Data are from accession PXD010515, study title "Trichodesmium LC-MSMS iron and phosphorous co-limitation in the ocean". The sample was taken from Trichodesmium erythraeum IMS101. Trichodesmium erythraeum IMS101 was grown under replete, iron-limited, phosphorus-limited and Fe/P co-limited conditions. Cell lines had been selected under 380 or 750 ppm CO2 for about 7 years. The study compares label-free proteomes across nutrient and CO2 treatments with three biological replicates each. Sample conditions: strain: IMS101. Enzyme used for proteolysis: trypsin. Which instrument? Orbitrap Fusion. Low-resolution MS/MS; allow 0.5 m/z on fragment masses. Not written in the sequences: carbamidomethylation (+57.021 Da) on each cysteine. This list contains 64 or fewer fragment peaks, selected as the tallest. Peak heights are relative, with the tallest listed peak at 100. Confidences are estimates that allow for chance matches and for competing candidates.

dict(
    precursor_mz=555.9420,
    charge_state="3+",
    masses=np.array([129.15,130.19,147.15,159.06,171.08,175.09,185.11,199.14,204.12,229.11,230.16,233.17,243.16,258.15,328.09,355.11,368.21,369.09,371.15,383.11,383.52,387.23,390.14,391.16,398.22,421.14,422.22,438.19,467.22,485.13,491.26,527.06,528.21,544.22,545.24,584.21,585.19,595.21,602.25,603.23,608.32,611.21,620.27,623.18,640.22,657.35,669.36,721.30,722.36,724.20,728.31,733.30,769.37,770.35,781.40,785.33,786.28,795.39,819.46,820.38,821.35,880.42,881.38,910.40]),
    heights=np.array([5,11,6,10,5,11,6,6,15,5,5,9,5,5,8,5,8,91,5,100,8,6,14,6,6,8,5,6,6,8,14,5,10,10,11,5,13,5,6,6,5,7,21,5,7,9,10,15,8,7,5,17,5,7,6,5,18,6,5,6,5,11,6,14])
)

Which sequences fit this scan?
DNGKEIEFLETWGK
Chance of being right: 99%

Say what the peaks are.
620.27 y5; 786.28 b7; 733.30 y6; 204.12 y2; 491.26 y4; 390.14 y3; 880.42 y7; 544.22 b5; 159.06 imm W; 657.35 b6; 640.22 b6-17; 602.25 y5-18; 881.38 y7 M+1; 147.15 y1; 467.22 b8^2; 398.22 b4-17

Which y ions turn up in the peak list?
y1, y2, y3, y4, y5, y6 and y7.

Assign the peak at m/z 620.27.
Ion y5 is the peak at m/z 620.27: the last 5 residues (ETWGK), charge 1+.